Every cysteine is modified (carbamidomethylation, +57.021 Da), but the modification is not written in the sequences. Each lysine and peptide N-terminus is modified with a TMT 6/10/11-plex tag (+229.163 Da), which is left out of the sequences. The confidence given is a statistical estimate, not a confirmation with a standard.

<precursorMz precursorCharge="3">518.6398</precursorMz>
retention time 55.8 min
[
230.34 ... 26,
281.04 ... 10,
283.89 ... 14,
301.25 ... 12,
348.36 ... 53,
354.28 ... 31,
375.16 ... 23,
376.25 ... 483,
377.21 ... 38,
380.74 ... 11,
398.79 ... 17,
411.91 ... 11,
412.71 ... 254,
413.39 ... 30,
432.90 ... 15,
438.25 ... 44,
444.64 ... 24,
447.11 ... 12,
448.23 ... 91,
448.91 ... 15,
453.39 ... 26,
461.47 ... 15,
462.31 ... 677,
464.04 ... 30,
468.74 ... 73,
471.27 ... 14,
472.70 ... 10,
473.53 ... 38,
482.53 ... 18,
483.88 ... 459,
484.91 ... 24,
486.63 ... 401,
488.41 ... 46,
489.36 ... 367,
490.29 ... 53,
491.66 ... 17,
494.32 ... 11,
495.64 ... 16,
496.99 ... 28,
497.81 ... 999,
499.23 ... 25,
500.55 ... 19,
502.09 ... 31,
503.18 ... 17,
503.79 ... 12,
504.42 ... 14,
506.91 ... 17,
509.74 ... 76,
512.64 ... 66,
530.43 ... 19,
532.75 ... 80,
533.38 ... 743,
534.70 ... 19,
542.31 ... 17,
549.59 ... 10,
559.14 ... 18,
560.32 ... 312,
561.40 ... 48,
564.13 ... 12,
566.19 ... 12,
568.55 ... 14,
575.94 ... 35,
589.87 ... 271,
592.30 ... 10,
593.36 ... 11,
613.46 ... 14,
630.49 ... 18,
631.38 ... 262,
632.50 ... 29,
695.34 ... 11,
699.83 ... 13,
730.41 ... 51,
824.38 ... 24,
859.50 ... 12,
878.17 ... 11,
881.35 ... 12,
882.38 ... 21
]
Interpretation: AHQEEVAALK (confidence 99%)
Calculated monoisotopic mass: 1552.8979 Da | Precursor mass error: -0.2 ppm | Share of listed intensity explained: 67% | Bonds covered: 6 of 9 | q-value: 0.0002 | Organism: Paratrimastix pyriformis | Residues whose order the peaks leave open: A1-H2, Q3-E5
Fragment assignments:
376.25  y1
489.36  y2
560.32  y3
631.38  y4
730.41  y5
438.25  b2
824.38  b5
412.71  b5 2+
462.31  b6 2+
497.81  b7 2+
533.38  b8 2+
589.87  b9 2+
377.21  y1 isotope
490.29  y2 isotope
561.40  y3 isotope
632.50  y4 isotope

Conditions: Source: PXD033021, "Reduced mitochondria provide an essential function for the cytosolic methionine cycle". Taxonomy: Paratrimastix pyriformis. The sample: material: cells; tmt channels: differential centrifugation subcellular fractions (LOPIT). enzyme=trypsin. Acquisition details: instrument Orbitrap Fusion, fragmentation CID. MS2 resolution: low (0.5 m/z tolerance).